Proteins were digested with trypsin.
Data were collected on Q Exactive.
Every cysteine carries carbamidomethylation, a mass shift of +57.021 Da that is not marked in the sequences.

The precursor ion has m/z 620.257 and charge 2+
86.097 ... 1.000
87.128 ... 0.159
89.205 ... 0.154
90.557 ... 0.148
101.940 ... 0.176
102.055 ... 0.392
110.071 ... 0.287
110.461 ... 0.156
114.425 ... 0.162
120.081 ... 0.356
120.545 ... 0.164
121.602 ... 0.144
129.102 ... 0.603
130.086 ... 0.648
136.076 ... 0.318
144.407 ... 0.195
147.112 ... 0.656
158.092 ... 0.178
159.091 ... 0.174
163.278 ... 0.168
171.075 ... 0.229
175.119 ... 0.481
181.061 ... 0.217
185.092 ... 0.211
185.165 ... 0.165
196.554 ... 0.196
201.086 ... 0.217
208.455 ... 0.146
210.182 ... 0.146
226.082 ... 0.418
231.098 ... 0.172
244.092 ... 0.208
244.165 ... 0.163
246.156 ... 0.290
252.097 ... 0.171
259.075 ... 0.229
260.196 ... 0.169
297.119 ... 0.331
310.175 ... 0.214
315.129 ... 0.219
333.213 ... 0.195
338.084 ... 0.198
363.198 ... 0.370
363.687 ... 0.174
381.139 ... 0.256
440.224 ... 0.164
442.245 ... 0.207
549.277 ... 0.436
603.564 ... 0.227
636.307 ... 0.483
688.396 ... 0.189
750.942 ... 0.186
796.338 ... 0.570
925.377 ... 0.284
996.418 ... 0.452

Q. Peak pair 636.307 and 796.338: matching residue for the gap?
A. Gap 160.031: cysteine (C) with carbamidomethylation, residue mass 160.031.

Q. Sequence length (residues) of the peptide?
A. Residue count: 10.

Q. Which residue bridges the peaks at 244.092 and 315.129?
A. They sit 71.037 apart, and that matches alanine (A) (residue mass 71.037).

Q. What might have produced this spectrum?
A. ENAECSWSTR - very high

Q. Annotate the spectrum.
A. 102.055 [a1], 158.092 [y1-NH3], 159.091 [Imm-W], 175.119 [y1], 226.082 [b2-H2O], 244.092 [b2], 297.119 [b3-H2O], 315.129 [b3], 363.198 [y3], 549.277 [y4], 636.307 [y5], 796.338 [y6], 925.377 [y7], 996.418 [y8]

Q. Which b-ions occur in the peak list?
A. b2 and b3.

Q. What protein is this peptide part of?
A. Molybdenum cofactor synthesis 2 (LOC115592549, A0A671VMX2), residues 138 to 147.